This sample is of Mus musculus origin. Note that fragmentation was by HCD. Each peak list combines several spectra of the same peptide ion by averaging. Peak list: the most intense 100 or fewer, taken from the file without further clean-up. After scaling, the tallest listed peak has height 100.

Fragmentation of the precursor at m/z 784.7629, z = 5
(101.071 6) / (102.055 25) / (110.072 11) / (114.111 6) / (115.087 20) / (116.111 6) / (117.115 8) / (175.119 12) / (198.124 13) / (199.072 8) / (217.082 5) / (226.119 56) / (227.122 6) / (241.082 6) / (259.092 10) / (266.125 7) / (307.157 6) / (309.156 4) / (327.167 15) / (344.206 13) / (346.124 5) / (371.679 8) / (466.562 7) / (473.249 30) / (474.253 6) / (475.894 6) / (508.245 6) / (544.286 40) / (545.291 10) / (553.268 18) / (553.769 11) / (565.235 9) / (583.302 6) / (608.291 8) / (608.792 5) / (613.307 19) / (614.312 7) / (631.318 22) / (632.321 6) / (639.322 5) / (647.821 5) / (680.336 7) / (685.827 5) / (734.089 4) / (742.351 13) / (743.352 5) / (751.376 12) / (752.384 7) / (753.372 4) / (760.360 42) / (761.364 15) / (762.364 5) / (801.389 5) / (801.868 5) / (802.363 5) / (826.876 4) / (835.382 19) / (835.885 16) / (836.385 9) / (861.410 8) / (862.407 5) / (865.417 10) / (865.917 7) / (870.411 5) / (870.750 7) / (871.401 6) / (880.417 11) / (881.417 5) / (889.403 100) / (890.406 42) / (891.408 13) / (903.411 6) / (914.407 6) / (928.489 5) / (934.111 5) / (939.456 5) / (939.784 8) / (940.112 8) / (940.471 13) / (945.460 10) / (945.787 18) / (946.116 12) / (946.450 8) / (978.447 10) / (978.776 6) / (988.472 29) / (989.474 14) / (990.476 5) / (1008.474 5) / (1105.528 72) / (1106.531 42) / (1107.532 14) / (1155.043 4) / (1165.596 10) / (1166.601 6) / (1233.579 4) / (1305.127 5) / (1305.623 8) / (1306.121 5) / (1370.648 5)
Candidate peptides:
- (itraq4)-AGAEASEEVPQTSLSSARPGT(ph)PSDHQPQEATQFER	toss-up, 55%
- (itraq4)-AGAEASEEVPQTSLSS(ph)ARPGTPSDHQPQEATQFER	long shot, 10%
- (itraq4)-AGAEASEEVPQTS(ph)LSSARPGTPSDHQPQEATQFER	long shot, 10%
- (itraq4)-AGAEASEEVPQTSLS(ph)SARPGTPSDHQPQEATQFER	long shot, 5%
The peaks do not settle the modification site.
Fragment annotation (first sequence):
* 175.119 = y1
* 226.119 = y3 2+
* 680.336 = y5
* 751.376 = y6
* 880.417 = y7
* 1008.474 = y8
* 1105.528 = y9
* 553.268 = y9 2+
* 1233.579 = y10
* 1370.648 = y11
* 685.827 = y11 2+
* 835.382 = y14 2+
* 344.206 = b3
* 473.249 = b4
* 544.286 = b5
* 631.318 = b6
* 760.360 = b7
* 889.403 = b8
* 988.472 = b9
* 608.291 = y10-H2O 2+
* 826.876 = y14-NH3 2+
* 1305.127 = y24-H3PO4 2+
* 613.307 = b6-H2O
* 742.351 = b7-H2O
* 861.410 = a8
* 199.072 = int SE-H2O
* 217.082 = int SE
* 241.082 = int EE-H2O
* 259.092 = int EE
* 266.125 = int HQ
* 309.156 = int PQT-H2O
* 327.167 = int PQT
* 346.124 = int SEE
* 565.235 = int PSDHQ
* 614.312 = int PQTSLS
* 101.071 = imm. Q
* 102.055 = imm. E
* 110.072 = imm. H
* 114.111 = tag reporter
* 116.111 = tag reporter
* 117.115 = tag reporter
* 474.253 = b4 M+1
* 545.291 = b5 M+1
* 553.769 = y9 2+ M+1
* 608.792 = y10-H2O 2+ M+1
* 632.321 = b6 M+1
* 743.352 = b7-H2O M+1
* 752.384 = y6 M+1
* 761.364 = b7 M+1
* 762.364 = b7 M+2
* 835.885 = y14 2+ M+1
* 836.385 = y14 2+ M+2
* 862.407 = a8 M+1
* 881.417 = y7 M+1
* 890.406 = b8 M+1
* 891.408 = b8 M+2
* 989.474 = b9 M+1
* 990.476 = b9 M+2
* 1106.531 = y9 M+1
* 1107.532 = y9 M+2
* 1305.623 = y24-H3PO4 2+ M+1
* 1306.121 = y24-H3PO4 2+ M+2